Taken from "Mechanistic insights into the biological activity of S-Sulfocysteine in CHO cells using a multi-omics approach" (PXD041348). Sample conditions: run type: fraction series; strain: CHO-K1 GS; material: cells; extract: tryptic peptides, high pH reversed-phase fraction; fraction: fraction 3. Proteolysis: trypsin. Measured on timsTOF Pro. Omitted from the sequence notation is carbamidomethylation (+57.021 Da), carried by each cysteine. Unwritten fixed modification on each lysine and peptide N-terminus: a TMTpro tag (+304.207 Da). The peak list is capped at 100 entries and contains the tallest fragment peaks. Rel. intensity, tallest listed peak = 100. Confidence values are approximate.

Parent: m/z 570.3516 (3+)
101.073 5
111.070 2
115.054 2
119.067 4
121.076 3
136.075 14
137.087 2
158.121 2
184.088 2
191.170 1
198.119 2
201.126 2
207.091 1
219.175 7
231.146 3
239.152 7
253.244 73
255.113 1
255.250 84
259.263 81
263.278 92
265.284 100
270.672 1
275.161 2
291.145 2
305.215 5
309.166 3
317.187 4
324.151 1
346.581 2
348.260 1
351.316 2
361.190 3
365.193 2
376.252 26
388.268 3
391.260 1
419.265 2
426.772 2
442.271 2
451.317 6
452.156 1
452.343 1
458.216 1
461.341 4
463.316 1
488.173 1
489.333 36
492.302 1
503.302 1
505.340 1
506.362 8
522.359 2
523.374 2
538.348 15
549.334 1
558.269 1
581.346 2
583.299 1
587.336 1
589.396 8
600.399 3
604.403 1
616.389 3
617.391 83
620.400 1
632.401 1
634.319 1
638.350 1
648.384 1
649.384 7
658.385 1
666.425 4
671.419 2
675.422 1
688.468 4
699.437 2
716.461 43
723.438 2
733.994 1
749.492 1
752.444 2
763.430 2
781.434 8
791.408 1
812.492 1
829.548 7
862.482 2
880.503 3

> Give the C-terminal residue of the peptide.
Lysine, written K.

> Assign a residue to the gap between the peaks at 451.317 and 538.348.
The two peaks differ by 87.031; this matches serine (S), residue mass 87.032.

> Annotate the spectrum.
305.22 is whole tag | 348.26 is a1 | 376.25 is b1 | 451.32 is y1 | 461.34 is a2 | 489.33 is b2 | 538.35 is y2 | 589.40 is a3 | 617.39 is b3 | 649.38 is y3-NH3 | 688.47 is a4 | 699.44 is b4-NH3 | 716.46 is b4 | 763.43 is y4-H2O | 781.43 is y4 | 829.55 is b5 | 862.48 is y5-H2O | 880.50 is y5

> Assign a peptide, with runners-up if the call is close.
* ALQVLVDQSK: confident

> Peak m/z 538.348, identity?
The peak at m/z 538.348 is assigned to y2, which represents the last 2 residues (SK), charge 1+.

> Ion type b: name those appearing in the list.
b1, b2, b3, b4 and b5.

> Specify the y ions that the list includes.
y1, y2, y4 and y5.